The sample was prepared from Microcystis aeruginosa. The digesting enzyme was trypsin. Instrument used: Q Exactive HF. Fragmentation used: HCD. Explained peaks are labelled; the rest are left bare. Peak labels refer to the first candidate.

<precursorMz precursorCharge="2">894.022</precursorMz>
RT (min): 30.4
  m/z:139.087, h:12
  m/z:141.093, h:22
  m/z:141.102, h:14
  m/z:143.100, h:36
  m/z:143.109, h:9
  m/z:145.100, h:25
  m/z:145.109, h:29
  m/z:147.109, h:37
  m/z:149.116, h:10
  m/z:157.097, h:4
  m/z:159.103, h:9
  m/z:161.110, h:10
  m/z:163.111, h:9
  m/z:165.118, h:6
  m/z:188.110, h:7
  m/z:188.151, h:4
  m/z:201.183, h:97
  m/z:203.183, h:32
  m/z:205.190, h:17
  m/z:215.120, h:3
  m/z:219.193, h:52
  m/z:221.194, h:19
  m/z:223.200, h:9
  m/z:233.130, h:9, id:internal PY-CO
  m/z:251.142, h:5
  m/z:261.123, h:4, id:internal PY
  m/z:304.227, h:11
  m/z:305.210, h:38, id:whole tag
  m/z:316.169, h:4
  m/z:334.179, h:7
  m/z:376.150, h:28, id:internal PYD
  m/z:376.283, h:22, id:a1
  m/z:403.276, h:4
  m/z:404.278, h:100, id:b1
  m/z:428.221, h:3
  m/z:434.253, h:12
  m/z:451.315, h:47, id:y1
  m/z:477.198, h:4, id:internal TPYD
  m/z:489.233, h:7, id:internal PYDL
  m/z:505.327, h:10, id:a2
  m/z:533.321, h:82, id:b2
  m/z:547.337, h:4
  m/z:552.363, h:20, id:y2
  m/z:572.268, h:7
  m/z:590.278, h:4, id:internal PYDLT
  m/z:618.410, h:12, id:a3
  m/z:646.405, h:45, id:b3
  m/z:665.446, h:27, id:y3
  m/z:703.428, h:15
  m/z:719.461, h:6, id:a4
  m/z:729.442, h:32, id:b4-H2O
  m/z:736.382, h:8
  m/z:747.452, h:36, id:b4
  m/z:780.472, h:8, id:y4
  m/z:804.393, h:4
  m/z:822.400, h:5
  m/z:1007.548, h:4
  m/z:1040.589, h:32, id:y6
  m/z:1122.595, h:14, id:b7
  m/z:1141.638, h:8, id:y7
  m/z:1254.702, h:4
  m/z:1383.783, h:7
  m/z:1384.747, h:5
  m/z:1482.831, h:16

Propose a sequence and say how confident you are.
(+304.21)-VELTPYDLTK(+304.21) - 99%